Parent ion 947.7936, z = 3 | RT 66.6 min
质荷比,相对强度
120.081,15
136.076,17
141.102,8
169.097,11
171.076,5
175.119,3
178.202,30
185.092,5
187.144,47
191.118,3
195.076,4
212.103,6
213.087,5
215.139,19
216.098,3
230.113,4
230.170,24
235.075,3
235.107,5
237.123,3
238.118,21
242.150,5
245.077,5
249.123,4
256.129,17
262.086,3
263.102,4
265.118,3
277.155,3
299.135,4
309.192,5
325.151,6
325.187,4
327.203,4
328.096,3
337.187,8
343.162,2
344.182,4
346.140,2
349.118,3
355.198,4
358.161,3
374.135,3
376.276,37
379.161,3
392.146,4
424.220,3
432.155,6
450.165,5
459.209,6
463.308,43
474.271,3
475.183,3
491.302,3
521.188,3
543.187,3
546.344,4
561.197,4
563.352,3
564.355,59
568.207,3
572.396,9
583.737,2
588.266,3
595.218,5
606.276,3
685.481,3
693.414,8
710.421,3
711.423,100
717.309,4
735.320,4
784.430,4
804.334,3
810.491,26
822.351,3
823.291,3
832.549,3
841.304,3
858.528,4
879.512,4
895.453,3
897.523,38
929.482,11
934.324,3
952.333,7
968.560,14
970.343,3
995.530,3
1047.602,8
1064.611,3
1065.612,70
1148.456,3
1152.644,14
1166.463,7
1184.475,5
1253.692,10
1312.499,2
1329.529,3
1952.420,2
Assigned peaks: 376.276 y1 +K[TMT6plex], 463.308 y2 +S, 564.355 y3 +T, 711.423 y4 +F, 810.491 y5 +V, 897.523 y6 +S, 968.560 y7 +A, 1065.612 y8 +P, 1152.644 y9 +S, 1253.692 y10 +T, 215.139 b2 +TI, 344.182 b3 +E, 459.209 b4 +D, 606.276 b5 +F, 735.320 b6 +E, 822.351 b7 +S, 1184.475 b10 +M[Oxidation]NT, 546.344 y3-H2O, 693.414 y4-H2O, 879.512 y6-H2O, 1047.602 y8-H2O, 588.266 b5-H2O, 717.309 b6-H2O, 804.334 b7-H2O, 1166.463 b10-H2O, 1329.529 b11-H2O, 187.144 a2, 141.102 int. PA-CO, 169.097 int. PA, 185.092 int. SP, 212.103 int. QT-H2O, 216.098 int. NT, 230.113 int. QT, 235.075 int. SM[Oxidation], 235.107 int. DF-CO, 237.123 int. TY-CO, 238.118 int. SPA-H2O, 242.150 int. LQ, 245.077 int. ED, 249.123 int. FT, 256.129 int. SPA, 262.086 int. M[Oxidation]N, 263.102 int. DF, 265.118 int. TY, 277.155 int. YL, 343.162 int. SPAS, 349.118 int. SM[Oxidation]N, 355.198 int. PASV, 358.161 int. IED, 374.135 int. EDF-H2O, 379.161 int. NTY, 392.146 int. EDF, 450.165 int. SM[Oxidation]NT, 521.188 int. EDFE, 120.081 imm. F, 136.076 imm. Y, 230.170 tag ion
Candidate: TIEDFESM[Oxidation]NTYLQTSPASVFTSK[TMT6plex]
Assignment confidence: confident
Modified residues: oxidation on M8 and a TMT 6/10/11-plex tag on K23; Calculated monoisotopic mass: 2840.3629 Da; Matched intensity: 79%; Cleavages seen: 17 of 22; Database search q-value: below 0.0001; Protein: Arylamine N-acetyltransferase 2 (Nat2, P50295); Location: 198-220; Taxon: Mus musculus

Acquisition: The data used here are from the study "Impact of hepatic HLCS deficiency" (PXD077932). The material is from Mus musculus. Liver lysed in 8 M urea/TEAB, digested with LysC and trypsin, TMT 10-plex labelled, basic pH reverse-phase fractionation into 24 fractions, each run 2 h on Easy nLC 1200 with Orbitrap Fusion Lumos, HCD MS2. Enzyme: trypsin. Tandem mass spectra were obtained on Orbitrap Fusion Lumos by means of HCD fragmentation.